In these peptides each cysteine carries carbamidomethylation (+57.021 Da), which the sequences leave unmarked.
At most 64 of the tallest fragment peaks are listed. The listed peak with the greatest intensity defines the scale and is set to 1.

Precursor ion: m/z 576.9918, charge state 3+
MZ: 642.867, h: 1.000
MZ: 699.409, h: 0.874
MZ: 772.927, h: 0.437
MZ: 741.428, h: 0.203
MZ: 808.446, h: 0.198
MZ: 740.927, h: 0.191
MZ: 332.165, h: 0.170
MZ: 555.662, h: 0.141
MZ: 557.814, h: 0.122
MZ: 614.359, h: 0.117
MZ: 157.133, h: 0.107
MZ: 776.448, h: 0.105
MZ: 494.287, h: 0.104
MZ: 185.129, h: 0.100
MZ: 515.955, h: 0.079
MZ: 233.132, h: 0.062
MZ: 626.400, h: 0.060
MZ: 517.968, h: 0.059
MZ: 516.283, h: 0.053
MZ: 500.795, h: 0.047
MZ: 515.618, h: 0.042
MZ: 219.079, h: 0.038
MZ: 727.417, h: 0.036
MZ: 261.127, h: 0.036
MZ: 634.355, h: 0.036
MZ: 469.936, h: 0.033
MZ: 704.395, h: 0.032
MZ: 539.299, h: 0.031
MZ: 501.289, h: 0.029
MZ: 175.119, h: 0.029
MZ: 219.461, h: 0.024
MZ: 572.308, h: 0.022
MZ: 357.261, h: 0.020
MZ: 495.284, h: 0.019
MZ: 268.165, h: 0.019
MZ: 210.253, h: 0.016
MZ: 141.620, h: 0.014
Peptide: LAM[Oxidation]LGLNSMRPIVAAR
Assignment confidence: secure
PTMs: oxidation on M3; Chemical formula: C74H133N23O20S2; Monoisotopic mass: 1727.9539 Da; Mass error: -0.2 ppm; Share of listed intensity explained: 89%; Backbone bonds with an ion: 9 of 15; Neutral mass: 1727.954 Da
Identified fragments:
642.87,y12 2+
699.41,y13 2+
772.93,y14 2+
741.43,y14-CH4SO 2+ 13C
808.45,y15 2+
740.93,y14-CH4SO 2+
332.17,b3
555.66,precursor-CH4SO 3+
557.81,y10 2+
614.36,y11 2+
157.13,a2
776.45,y15-CH4SO 2+
185.13,b2
233.13,M[Oxidation]L-CO internal
626.40,y6
500.80,y9 2+
515.62,y14 3+
219.08,AM[Oxidation] internal
261.13,M[Oxidation]L internal
634.36,y12-NH3 2+
539.30,y15 3+
175.12,y1
268.17,b3-CH4SO

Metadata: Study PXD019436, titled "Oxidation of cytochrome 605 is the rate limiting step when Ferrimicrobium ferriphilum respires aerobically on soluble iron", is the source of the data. Derived from Ferrimicrobium acidiphilum DSM 19497. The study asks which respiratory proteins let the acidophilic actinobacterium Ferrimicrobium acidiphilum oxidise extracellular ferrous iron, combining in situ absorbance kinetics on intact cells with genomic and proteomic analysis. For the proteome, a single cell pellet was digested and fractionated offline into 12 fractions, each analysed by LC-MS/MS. Recorded for this sample: strain: DSM 19497; material: cells. Proteins were proteolysed with trypsin. Precursors were fragmented using HCD; instrument: Orbitrap Fusion.